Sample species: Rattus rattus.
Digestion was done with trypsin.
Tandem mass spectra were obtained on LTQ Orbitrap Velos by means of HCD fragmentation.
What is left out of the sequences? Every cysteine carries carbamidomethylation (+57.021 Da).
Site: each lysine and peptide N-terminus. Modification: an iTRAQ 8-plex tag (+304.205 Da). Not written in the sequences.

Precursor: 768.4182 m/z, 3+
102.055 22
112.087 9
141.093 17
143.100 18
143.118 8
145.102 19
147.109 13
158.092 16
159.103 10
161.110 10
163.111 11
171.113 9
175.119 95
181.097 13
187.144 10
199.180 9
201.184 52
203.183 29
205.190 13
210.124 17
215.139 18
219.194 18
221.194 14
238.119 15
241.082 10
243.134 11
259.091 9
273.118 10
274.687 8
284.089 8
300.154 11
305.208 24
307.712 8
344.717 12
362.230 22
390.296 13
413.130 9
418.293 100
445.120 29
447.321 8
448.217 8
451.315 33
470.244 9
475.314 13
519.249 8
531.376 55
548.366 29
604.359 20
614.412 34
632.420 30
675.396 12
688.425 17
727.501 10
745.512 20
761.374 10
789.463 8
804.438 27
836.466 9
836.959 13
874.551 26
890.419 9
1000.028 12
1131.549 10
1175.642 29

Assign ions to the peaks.
102.06 = imm. E | 112.09 = imm. R-NH3 | 158.09 = y1-NH3 | 175.12 = y1 | 273.12 = y2-NH3 | 300.15 = internal AEV | 305.21 = whole tag | 362.23 = b1 | 447.32 = a2 | 448.22 = y4 | 475.31 = b2 | 519.25 = y5 | 604.36 = b3 | 675.40 = b4 | 761.37 = y7 | 804.44 = b5 | 836.47 = b12++ | 836.96 = b12++ M+1 | 890.42 = y8 | 1131.55 = y10

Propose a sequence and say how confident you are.
GLEAEVLRLQEELAASDR (99%)

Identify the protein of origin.
Myosin heavy chain 14 (Myh14, A0A8I6A9A3, Rattus norvegicus), residues 1746 to 1763.

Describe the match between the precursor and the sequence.
Taking 768.4218 as the calculated m/z, the error equals -4.7 ppm.